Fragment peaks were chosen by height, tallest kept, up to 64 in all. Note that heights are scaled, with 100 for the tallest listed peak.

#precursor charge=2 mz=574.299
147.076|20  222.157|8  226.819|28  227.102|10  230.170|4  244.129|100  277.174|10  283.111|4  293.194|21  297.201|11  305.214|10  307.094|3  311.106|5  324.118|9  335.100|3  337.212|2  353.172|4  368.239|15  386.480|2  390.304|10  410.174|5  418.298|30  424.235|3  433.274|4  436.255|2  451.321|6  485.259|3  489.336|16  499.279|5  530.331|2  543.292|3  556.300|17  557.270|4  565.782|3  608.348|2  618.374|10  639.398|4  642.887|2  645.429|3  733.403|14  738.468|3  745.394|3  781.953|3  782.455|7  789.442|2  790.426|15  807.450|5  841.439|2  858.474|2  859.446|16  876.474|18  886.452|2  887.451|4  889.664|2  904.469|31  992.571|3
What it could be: {"(tmtpro)-IAEDGNPQ": "99%"}
PTMs: a TMTpro tag on the N-terminus; Molecular formula: C42[13C]7H79N11[15N]2O18; Theoretical neutral mass: 1146.5842 Da; Intensity explained: 54%; Backbone bonds with an ion: 7 of 7; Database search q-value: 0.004; Cleavage: one end was not made by the enzyme; Stretches of unproven order: none
Fragment matches:
147.076 y1
227.102 y2-NH3
244.129 y2
305.214 cleaved tag
390.304 a1
418.298 b1
489.336 b2
565.782 prec-NH3^2
618.374 b3
733.403 b4
790.426 b5
876.474 a6
886.452 b6-H2O
904.469 b6

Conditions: enzyme=trypsin. Source instrument: Orbitrap Fusion Lumos.